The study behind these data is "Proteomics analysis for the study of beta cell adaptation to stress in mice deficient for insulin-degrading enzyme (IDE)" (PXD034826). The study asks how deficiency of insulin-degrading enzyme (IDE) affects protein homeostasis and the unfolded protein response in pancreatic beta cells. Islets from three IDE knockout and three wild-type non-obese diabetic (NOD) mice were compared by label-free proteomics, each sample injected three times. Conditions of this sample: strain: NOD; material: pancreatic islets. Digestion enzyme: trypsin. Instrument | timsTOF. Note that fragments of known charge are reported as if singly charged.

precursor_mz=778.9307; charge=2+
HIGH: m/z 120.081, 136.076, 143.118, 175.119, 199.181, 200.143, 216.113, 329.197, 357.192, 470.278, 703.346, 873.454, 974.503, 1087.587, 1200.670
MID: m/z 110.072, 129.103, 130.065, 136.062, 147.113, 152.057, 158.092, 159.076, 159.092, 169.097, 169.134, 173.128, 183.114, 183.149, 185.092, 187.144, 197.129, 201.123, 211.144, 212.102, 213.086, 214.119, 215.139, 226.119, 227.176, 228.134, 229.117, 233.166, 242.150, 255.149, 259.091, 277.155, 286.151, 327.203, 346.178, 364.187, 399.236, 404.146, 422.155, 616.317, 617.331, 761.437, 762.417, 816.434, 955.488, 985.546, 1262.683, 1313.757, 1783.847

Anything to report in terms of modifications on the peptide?
Modified: yes (carbamidomethylation on the N-terminus).

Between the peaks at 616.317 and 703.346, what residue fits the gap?
Gap: 87.029 | Match: serine (S) | Residue mass: 87.032

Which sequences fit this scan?
[Carbamidomethyl]-WLLLTGISAQQNR
ID confidence: 0.90

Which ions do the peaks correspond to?
m/z 329.197: a2
m/z 1200.670: y11
m/z 357.192: b2
m/z 974.503: y9
m/z 216.113: a1
m/z 175.119: y1
m/z 1087.587: y10
m/z 873.454: y8
m/z 470.278: b3
m/z 199.181: LL-CO internal
m/z 703.346: y6
m/z 201.123: IS internal
m/z 159.092: imm(W)
m/z 197.129: LT-H2O internal
m/z 215.139: LT internal
m/z 227.176: LL internal
m/z 173.128: IS-CO internal
m/z 816.434: y7
m/z 159.076: TG internal
m/z 616.317: y5
m/z 1313.757: y12
m/z 183.114: IS-H2O internal
m/z 158.092: y1-NH3
m/z 187.144: LT-CO internal

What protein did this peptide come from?
Clathrin heavy chain 1 (Cltc, Q68FD5), residues 164 to 176; the same sequence is also encoded elsewhere (other genes: 1).

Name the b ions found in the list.
b2 and b3.